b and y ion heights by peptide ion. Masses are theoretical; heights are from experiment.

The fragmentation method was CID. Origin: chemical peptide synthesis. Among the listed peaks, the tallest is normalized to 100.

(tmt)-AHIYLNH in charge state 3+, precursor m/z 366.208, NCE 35
```
135.563 : 6 "y2++"
156.077 : 16 "y1+"
219.637 : 15 "b2++"
270.120 : 8 "y2+"
273.637 : 4 "y4++"
276.179 : 15 "b3++"
301.207 : 7 "b1+"
330.179 : 27 "y5++"
357.710 : 33 "b4++"
383.204 : 25 "y3+"
414.252 : 7 "b5++"
438.266 : 100 "b2+"
471.274 : 16 "b6++"
546.267 : 44 "y4+"
551.350 : 13 "b3+"
659.351 : 6 "y5+"
714.414 : 1 "b4+"
```

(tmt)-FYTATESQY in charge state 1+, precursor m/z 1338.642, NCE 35
```
377.239 : 6 "b1+"
540.302 : 36 "b2+"
641.350 : 49 "b3+"
712.387 : 57 "b4+"
813.434 : 45 "b5+"
942.477 : 100 "b6+"
962.410 : 3 "y8+"
1029.509 : 59 "b7+"
1157.568 : 38 "b8+"
```

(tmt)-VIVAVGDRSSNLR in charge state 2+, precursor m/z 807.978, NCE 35
```
288.203 : 2 "y2+"
329.239 : 16 "b1+"
366.709 : 1 "y6++"
402.246 : 2 "y3+"
442.323 : 22 "b2+"
489.278 : 4 "y4+"
520.327 : 1 "b8++"
537.786 : 2 "y10++"
541.391 : 21 "b3+"
563.843 : 1 "b9++"
576.310 : 28 "y5+"
587.320 : 2 "y11++"
612.428 : 21 "b4+"
643.862 : 4 "y12++"
664.380 : 5 "b11++"
711.497 : 21 "b5+"
720.922 : 26 "b12++"
732.411 : 80 "y6+"
768.518 : 16 "b6+"
847.438 : 2 "y7+"
883.545 : 100 "b7+"
904.460 : 3 "y8+"
1003.528 : 2 "y9+"
1039.646 : 6 "b8+"
1074.565 : 5 "y10+"
1126.678 : 2 "b9+"
1173.633 : 2 "y11+"
1286.718 : 3 "y12+"
1327.753 : 4 "b11+"
1440.837 : 15 "b12+"
```

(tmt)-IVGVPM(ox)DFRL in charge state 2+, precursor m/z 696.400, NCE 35
```
288.203 : 2 "y2+"
343.254 : 11 "b1+"
435.271 : 100 "y3+"
442.323 : 10 "b2+"
499.344 : 9 "b3+"
550.298 : 1 "y4+"
598.413 : 40 "b4+"
630.852 : 12 "b9++"
794.387 : 9 "y6+"
842.501 : 1 "b6+"
893.455 : 52 "y7+"
950.476 : 7 "y8+"
957.528 : 51 "b7+"
1049.545 : 6 "y9+"
1104.596 : 1 "b8+"
```

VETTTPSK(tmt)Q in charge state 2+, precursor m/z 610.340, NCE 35
```
229.118 : 2 "b2+"
330.166 : 3 "b3+"
344.713 : 4 "y4++"
395.237 : 4 "y5++"
431.214 : 2 "b4+"
445.761 : 1 "y6++"
496.285 : 37 "y7++"
504.334 : 4 "y2+"
532.261 : 21 "b5+"
537.306 : 15 "b8++"
560.806 : 2 "y8++"
688.419 : 100 "y4+"
789.467 : 9 "y5+"
890.514 : 6 "y6+"
991.562 : 4 "y7+"
1073.604 : 3 "b8+"
```

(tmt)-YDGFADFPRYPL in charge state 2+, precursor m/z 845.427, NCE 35
```
393.234 : 4 "b1+"
508.260 : 23 "b2+"
548.319 : 3 "y4+"
565.282 : 3 "b3+"
645.372 : 9 "y5+"
649.822 : 12 "b9++"
712.350 : 6 "b4+"
731.354 : 15 "b10++"
779.880 : 25 "b11++"
783.387 : 7 "b5+"
792.440 : 100 "y6+"
898.414 : 100 "b6+"
907.467 : 2 "y7+"
978.504 : 3 "y8+"
1045.483 : 11 "b7+"
1125.573 : 1 "y9+"
1142.536 : 1 "b8+"
1182.594 : 22 "y10+"
1297.621 : 5 "y11+"
1298.637 : 3 "b9+"
1461.700 : 2 "b10+"
```